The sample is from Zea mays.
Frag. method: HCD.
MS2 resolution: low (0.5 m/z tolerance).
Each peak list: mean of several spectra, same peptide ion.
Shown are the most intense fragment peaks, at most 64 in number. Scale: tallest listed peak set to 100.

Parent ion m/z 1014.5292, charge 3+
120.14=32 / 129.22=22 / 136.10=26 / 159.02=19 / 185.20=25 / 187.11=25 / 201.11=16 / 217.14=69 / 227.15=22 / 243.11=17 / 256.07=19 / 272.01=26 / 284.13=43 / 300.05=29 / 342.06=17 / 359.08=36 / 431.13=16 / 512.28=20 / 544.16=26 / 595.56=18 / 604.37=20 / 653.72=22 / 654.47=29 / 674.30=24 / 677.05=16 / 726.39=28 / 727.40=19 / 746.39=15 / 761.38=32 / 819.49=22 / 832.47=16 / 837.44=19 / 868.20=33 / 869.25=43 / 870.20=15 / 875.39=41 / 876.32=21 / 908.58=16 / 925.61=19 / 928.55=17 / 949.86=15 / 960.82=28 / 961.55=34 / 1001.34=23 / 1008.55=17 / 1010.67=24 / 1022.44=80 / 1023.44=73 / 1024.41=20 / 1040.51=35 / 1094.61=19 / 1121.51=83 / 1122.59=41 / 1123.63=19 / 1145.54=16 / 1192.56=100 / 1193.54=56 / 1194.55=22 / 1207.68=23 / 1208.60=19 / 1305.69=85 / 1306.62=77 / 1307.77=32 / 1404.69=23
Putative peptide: GEPFPSDPKKQLELAVLAVFNSWESPR
Estimated confidence: 0.99
PTMs: none
Calculated mass: 3040.5658 Da
Matched intensity: 50%
Cleavages seen: 12 of 26
Protein match: Pyruvate, phosphate dikinase 1, chloroplastic (PPDK1, P11155)
Organism: Zea mays
Stretches of unproven order: G1-E2, P5-A15, W23-E24, S25-R27
Interpreted peaks:
120.14=32 imm(F) / 129.22=22 ? / 136.10=26 ? / 159.02=19 imm(W) / 185.20=25 ? / 187.11=25 b2 / 201.11=16 ? / 217.14=69 ? / 227.15=22 ? / 243.11=17 ? / 256.07=19 a3 / 272.01=26 ? / 284.13=43 b3 / 300.05=29 ? / 342.06=17 ? / 359.08=36 y3 / 431.13=16 b4 / 512.28=20 ? / 544.16=26 ? / 595.56=18 ? / 604.37=20 ? / 653.72=22 ? / 654.47=29 ? / 674.30=24 y5 / 677.05=16 ? / 726.39=28 ? / 727.40=19 ? / 746.39=15 ? / 761.38=32 y6 / 819.49=22 b15++ / 832.47=16 ? / 837.44=19 ? / 868.20=33 ? / 869.25=43 b16++ / 870.20=15 ? / 875.39=41 y7 / 876.32=21 y7 isotope / 908.58=16 ? / 925.61=19 b17++ / 928.55=17 ? / 949.86=15 ? / 960.82=28 ? / 961.55=34 ? / 1001.34=23 ? / 1008.55=17 precursor-H2O+++ / 1010.67=24 b19++ / 1022.44=80 y8 / 1023.44=73 ? / 1024.41=20 ? / 1040.51=35 ? / 1094.61=19 ? / 1121.51=83 y9 / 1122.59=41 y9 isotope / 1123.63=19 ? / 1145.54=16 ? / 1192.56=100 y10 / 1193.54=56 y10 isotope / 1194.55=22 ? / 1207.68=23 ? / 1208.60=19 ? / 1305.69=85 y11 / 1306.62=77 y11 isotope / 1307.77=32 ? / 1404.69=23 y12